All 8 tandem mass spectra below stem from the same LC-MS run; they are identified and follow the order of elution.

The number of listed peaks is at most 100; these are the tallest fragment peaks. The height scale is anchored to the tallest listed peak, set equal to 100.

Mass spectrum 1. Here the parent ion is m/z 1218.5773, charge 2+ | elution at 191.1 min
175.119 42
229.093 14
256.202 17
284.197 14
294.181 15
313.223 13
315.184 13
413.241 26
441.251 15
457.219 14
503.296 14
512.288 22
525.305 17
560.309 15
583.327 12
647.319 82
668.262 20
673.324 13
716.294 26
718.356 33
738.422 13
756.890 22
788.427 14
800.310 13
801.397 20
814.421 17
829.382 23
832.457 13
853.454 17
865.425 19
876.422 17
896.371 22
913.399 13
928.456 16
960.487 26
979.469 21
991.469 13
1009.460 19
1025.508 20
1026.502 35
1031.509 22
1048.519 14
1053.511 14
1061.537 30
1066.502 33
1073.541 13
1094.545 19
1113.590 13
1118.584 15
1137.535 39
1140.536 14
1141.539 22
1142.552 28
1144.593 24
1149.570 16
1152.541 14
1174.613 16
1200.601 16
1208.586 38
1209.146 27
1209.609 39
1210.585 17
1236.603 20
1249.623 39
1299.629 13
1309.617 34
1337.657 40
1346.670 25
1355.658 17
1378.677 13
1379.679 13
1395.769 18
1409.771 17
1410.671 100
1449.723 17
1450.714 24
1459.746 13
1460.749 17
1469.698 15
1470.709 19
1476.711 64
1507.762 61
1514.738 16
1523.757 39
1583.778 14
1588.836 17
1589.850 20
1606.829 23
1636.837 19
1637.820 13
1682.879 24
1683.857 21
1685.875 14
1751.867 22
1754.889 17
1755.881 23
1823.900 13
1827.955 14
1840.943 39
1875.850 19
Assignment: NDGVNNADLITTAASNFAPDM(ox)IR - firm
Peak labels: y1 (175.119), y5 (647.319), y6 (718.356), y7 (865.425), y8 (979.469), y9 (1066.502), y10 (1137.535), y11 (1208.586), y12 (1309.617), y13 (1410.671), y14 (1523.757), y15 (1636.837), y16 (1751.867), b8 (800.310), b9 (913.399), b13 (1299.629), y10-CH4SO (1073.541), y13-CH4SO (1346.670), y14-CH4SO (1459.746), y22-H2O++ (1152.541), b7-NH3 (668.262), b9-NH3 (896.371), b10-NH3 (1009.460), b12-H2O (1210.585), internal-ADLI (413.241), y14-CH4SO iso1 (1460.749)

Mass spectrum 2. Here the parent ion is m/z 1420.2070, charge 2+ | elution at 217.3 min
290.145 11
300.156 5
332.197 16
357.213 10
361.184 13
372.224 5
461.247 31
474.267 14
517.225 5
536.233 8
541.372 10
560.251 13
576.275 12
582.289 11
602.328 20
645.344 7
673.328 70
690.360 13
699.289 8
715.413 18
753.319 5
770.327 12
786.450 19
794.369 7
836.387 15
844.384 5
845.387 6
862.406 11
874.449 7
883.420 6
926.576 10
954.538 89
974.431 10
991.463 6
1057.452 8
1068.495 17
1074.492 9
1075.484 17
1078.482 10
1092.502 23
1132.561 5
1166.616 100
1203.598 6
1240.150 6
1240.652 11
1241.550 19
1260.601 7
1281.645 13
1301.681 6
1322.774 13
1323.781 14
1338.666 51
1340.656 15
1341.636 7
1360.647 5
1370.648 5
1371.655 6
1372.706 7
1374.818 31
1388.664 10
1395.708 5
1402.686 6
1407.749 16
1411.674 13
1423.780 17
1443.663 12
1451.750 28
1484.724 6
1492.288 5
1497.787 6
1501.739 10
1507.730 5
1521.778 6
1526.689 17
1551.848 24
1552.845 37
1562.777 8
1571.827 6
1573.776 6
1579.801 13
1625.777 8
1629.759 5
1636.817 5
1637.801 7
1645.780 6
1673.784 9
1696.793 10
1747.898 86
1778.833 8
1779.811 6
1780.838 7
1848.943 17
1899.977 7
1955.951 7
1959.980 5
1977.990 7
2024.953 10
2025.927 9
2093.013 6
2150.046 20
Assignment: FALMNLGDETPAQLGDPDPAALQLADR - firm
Peak labels: y2 (290.145), y3 (361.184), y4 (474.267), y5 (602.328), y6 (715.413), y7 (786.450), y9 (954.538), y11 (1166.616), y12 (1281.645), y13 (1338.666), y14 (1451.750), y15 (1579.801), y17 (1747.898), y17++ (874.449), y18 (1848.943), y19 (1977.990), y20 (2093.013), y21 (2150.046), b3 (332.197), b6 (690.360), b8 (862.406), b9 (991.463), b10 (1092.502), b12 (1260.601), b13 (1388.664), b14 (1501.739), b16 (1673.784), y15-NH3 (1562.777), y19-H2O (1959.980), b5-NH3 (560.251), b8-NH3 (845.387), b9-NH3 (974.431), b10-H2O (1074.492), b10-NH3 (1075.484), b13-H2O (1370.648), b14-NH3 (1484.724), a16 (1645.780), precursor-NH3++ (1411.674), internal-LAD (300.156), internal-PAQLGD (582.289), b13-H2O iso1 (1371.655)

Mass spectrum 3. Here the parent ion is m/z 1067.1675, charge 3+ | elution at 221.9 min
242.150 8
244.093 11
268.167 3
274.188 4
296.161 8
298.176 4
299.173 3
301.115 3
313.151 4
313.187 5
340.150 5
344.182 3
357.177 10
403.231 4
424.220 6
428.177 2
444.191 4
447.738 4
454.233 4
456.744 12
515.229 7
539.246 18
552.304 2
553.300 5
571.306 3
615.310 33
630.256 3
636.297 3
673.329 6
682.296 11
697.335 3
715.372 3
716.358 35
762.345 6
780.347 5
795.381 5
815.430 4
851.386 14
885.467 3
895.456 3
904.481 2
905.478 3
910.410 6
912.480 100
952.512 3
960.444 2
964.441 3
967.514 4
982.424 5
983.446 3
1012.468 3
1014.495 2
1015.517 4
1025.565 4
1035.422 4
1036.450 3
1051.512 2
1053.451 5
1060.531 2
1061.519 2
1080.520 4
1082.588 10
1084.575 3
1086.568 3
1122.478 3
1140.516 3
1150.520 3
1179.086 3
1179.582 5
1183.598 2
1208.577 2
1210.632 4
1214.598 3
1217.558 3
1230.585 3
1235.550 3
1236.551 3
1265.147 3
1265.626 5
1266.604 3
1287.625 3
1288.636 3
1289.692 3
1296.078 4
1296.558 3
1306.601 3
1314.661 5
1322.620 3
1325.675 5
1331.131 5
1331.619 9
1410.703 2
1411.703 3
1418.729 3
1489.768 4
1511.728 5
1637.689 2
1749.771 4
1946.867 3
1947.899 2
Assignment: (pyro)-QALQDPSGAMASIC(cam)QFGEDQGLPVTPDEVR - firm
Peak labels: y2 (274.188), y3 (403.231), y5 (615.310), y6 (716.358), y7 (815.430), y8 (912.480), y8++ (456.744), y9 (1025.565), y10 (1082.588), y11 (1210.632), y12 (1325.675), y14 (1511.728), y17 (1946.867), y25++ (1331.131), b3 (296.161), b4 (424.220), b5 (539.246), b6 (636.297), b8 (780.347), b9 (851.386), b10 (982.424), b11 (1053.451), b12 (1140.516), y8-NH3 (895.456), y8-H2O++ (447.738), y23-NH3++ (1230.585), y25-NH3++ (1322.620), b8-H2O (762.345), b11-NH3 (1036.450), b12-H2O (1122.478), b13-H2O (1235.550), b13-NH3 (1236.551), a3 (268.167), internal-LQ (242.150), internal-QD (244.093), internal-PVT (298.176), internal-QGL (299.173), internal-DQG (301.115), internal-PSGA (313.151), internal-ALQ (313.187), internal-LQD (357.177), internal-QDPS (428.177), internal-PSGAM (444.191), internal-LQDP (454.233), internal-PSGAMA (515.229)

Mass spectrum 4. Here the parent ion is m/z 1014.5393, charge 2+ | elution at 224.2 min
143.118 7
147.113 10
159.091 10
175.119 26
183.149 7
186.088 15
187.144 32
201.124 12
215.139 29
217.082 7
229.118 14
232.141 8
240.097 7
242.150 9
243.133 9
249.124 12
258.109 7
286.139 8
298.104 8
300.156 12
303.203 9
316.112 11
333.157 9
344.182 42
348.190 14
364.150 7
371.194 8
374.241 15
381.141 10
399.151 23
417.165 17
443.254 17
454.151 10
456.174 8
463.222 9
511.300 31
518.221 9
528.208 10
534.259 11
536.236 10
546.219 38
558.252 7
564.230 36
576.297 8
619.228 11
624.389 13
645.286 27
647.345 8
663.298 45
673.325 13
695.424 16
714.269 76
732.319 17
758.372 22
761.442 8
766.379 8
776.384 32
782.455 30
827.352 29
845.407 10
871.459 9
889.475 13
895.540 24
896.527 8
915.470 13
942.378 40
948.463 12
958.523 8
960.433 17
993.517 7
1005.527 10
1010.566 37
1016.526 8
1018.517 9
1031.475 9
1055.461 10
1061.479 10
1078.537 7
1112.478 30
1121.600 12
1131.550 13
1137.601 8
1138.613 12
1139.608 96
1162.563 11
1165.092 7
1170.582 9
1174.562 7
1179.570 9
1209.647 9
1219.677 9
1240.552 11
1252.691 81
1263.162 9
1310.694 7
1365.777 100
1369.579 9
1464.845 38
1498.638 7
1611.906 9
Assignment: EADTFVLIEDLSALHAGVK - firm
Peak labels: y1 (147.113), y3 (303.203), y4 (374.241), y5 (511.300), y6 (624.389), y7 (695.424), y8 (782.455), y9 (895.540), y10 (1010.566), y11 (1139.608), y12 (1252.691), y13 (1365.777), y14 (1464.845), y15 (1611.906), b3 (316.112), b4 (417.165), b5 (564.230), b6 (663.298), b7 (776.384), b8 (889.475), b9 (1018.517), y11-H2O (1121.600), b3-H2O (298.104), b4-H2O (399.151), b5-H2O (546.219), b6-H2O (645.286), b7-H2O (758.372), b8-H2O (871.459), a5 (536.236), precursor-H2O++ (1005.527), internal-LS (201.124), internal-IE-CO (215.139), internal-DT (217.082), internal-DL (229.118), internal-IE (243.133), internal-TF (249.124), internal-TFV (348.190), internal-DTF (364.150), internal-DTFV (463.222)

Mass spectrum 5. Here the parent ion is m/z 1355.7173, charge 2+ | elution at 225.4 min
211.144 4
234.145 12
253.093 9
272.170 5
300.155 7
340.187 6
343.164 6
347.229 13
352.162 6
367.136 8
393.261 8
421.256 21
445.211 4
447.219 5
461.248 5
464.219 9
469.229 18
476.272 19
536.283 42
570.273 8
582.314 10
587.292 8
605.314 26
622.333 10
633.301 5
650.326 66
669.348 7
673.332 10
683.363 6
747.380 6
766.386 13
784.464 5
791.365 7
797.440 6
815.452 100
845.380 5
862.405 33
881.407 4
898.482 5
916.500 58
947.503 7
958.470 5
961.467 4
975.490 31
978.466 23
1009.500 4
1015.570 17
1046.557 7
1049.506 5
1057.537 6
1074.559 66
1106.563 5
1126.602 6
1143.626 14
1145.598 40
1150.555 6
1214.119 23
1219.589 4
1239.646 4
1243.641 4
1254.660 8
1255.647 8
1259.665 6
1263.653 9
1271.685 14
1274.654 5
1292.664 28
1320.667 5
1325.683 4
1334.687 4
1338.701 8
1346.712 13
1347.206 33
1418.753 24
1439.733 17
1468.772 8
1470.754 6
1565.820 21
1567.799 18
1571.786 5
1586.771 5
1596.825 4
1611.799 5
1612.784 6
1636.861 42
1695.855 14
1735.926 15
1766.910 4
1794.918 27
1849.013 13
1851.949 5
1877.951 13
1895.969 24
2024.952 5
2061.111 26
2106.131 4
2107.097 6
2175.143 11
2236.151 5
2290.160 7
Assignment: ALVHDNPDLVAFFQQVTPIEEISK - firm
Peak labels: y2 (234.145), y3 (347.229), y4 (476.272), y5 (605.314), y7 (815.452), y8 (916.500), y9 (1015.570), y10 (1143.626), y11 (1271.685), y12 (1418.753), y13 (1565.820), y14 (1636.861), y15 (1735.926), y16 (1849.013), y19 (2175.143), y20 (2290.160), y21++ (1214.119), y22++ (1263.653), b4 (421.256), b5 (536.283), b6 (650.326), b7 (747.380), b8 (862.405), b9 (975.490), b10 (1074.559), b11 (1145.598), b12 (1292.664), b13 (1439.733), b14 (1567.799), b15 (1695.855), b16 (1794.918), b17 (1895.969), y7-H2O (797.440), y8-H2O (898.482), y10-NH3 (1126.602), y11-NH3 (1254.660), b6-NH3 (633.301), b8-NH3 (845.380), b9-NH3 (958.470), b10-NH3 (1057.537), b12-H2O (1274.654), b17-H2O (1877.951), a4 (393.261), a6 (622.333), a10 (1046.557), precursor-H2O++ (1346.712), precursor-NH3++ (1347.206), internal-PI (211.144), internal-HD (253.093), internal-PIE (340.187), internal-VHD (352.162), internal-HDN (367.136), internal-PIEE (469.229), internal-PIEEI (582.314), internal-PIEEIS (669.348)

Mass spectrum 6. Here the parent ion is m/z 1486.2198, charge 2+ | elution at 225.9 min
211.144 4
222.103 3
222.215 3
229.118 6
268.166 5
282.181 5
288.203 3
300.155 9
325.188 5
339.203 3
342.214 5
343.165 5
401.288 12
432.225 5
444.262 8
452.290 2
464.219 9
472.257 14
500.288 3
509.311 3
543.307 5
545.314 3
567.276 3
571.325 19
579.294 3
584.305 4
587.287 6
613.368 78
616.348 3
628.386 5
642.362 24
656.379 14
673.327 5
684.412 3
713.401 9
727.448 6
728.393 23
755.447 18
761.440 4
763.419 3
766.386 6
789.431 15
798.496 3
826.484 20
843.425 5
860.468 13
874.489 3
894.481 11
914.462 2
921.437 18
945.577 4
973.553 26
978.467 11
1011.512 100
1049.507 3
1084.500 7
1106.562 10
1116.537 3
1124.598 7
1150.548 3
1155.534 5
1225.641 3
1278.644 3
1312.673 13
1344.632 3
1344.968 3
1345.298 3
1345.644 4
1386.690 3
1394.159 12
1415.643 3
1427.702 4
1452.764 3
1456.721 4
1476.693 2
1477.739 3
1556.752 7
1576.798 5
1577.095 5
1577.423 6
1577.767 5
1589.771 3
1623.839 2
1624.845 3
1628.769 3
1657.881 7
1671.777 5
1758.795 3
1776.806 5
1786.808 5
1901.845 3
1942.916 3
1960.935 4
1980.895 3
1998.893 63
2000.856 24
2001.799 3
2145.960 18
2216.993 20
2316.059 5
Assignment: ALPLGGFVAFPDDDEDSTIPADDPDLLR - firm
Peak labels: y2 (288.203), y3 (401.288), y5 (613.368), y6 (728.393), y7 (843.425), y8 (914.462), y9 (1011.512), y10 (1124.598), y11 (1225.641), y12 (1312.673), y13 (1427.702), y14 (1556.752), y15 (1671.777), y16 (1786.808), y17 (1901.845), y18 (1998.893), y19 (2145.960), y20 (2216.993), y21 (2316.059), y25++ (1345.644), y26++ (1394.159), b3 (282.181), b5 (452.290), b6 (509.311), b7 (656.379), b8 (755.447), b9 (826.484), b10 (973.553), b19 (1960.935), y18-H2O (1980.895), b19-H2O (1942.916), a7 (628.386), a8 (727.448), a9 (798.496), internal-LP (211.144), internal-DL (229.118), internal-PLG (268.166), internal-PLGG (325.188), internal-PLGGF (472.257), internal-PLGGFV (571.325)

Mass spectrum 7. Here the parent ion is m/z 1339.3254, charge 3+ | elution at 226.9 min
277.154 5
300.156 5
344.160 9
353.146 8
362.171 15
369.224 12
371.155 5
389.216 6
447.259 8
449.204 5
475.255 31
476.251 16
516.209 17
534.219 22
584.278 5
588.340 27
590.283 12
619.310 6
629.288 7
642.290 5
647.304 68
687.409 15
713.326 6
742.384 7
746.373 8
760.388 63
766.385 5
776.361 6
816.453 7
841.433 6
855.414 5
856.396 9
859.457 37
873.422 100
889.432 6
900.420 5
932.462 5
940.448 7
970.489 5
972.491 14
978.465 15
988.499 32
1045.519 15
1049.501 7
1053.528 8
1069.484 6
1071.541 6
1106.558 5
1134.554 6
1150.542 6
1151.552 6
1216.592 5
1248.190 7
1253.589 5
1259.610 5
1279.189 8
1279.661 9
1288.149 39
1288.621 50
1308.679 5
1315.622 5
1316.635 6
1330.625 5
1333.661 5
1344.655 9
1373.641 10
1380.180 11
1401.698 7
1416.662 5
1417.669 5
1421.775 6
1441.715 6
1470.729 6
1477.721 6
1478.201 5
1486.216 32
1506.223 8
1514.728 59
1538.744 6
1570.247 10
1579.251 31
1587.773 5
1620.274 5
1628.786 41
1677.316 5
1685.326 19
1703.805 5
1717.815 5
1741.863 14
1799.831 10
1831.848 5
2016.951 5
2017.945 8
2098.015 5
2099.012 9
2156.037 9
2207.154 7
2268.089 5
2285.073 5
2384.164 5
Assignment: GDPTYLIVEGPDAIGSYGINAIC(cam)THLGC(cam)VVPWNSGANK - good
Peak labels: y4 (389.216), y5 (476.251), y6 (590.283), y7 (776.361), y8 (873.422), y9 (972.491), y12 (1288.621), y13 (1401.698), y14 (1538.744), y16 (1799.831), y16++ (900.420), y19 (2098.015), y19++ (1049.501), y21 (2268.089), y21++ (1134.554), y23++ (1259.610), y25++ (1344.655), y26++ (1380.180), y28++ (1486.216), y29++ (1514.728), y30++ (1579.251), y31++ (1628.786), y32++ (1685.326), y33++ (1741.863), b4 (371.155), b5 (534.219), b6 (647.304), b7 (760.388), b8 (859.457), b9 (988.499), b10 (1045.519), b14 (1441.715), y8-H2O (855.414), y8-NH3 (856.396), y28-NH3++ (1477.721), y29-NH3++ (1506.223), y30-H2O++ (1570.247), y31-NH3++ (1620.274), b4-H2O (353.146), b5-H2O (516.209), b6-H2O (629.288), b7-H2O (742.384), b8-H2O (841.433), b9-H2O (970.489), a6 (619.310), internal-YL (277.154), internal-DAI (300.156), internal-PTY-H2O (344.160), internal-PTY (362.171), internal-PTYL (475.255), internal-PTYLI (588.340), internal-PTYLIV (687.409), y19 iso1 (2099.012)

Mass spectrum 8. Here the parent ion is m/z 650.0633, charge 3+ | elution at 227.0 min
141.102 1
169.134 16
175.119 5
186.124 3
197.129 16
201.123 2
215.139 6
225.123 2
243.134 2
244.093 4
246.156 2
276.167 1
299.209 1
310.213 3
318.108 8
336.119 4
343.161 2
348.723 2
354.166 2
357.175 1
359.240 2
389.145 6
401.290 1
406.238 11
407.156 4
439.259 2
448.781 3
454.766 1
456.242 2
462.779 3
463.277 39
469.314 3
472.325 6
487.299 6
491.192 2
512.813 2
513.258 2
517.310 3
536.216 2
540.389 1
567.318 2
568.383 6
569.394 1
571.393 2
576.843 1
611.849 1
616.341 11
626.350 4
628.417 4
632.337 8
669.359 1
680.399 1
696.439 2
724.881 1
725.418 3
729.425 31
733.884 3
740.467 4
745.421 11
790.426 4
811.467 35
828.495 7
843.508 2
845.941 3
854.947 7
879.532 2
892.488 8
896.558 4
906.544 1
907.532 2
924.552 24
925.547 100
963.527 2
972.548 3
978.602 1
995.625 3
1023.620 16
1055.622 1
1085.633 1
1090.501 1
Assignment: KINLVQDLVPILEQVAR - good
Peak labels: y1 (175.119), y2 (246.156), y7 (828.495), y8 (925.547), y8++ (463.277), y9++ (512.813), b4 (469.314), b5 (568.383), b6 (696.439), b6++ (348.723), b7 (811.467), b7++ (406.238), b8 (924.552), b8++ (462.779), b9 (1023.620), y8-NH3++ (454.766), b8-H2O (906.544), b8-NH3 (907.532), a5 (540.389), a8 (896.558), a9 (995.625), internal-VP-CO (169.134), internal-VP (197.129), internal-QD (244.093), internal-LVP (310.213), internal-VQD (343.161), internal-QDL (357.175), internal-PILEQV (680.399)
Looks chimeric with: EIELEDHIENTGVALIR/3 at m/z 651.01, with b2 (243.134), y3 (401.290), y4 (472.325), y5 (571.393), y6 (628.417), y8 (843.508), y9 (972.548), y10 (1085.633)

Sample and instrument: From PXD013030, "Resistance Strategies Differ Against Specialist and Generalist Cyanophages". Sample details: organism: Synechococcus; treatment: cyanophage infection. Peptides were produced with trypsin as the protease. Acquired on Q Exactive with HCD.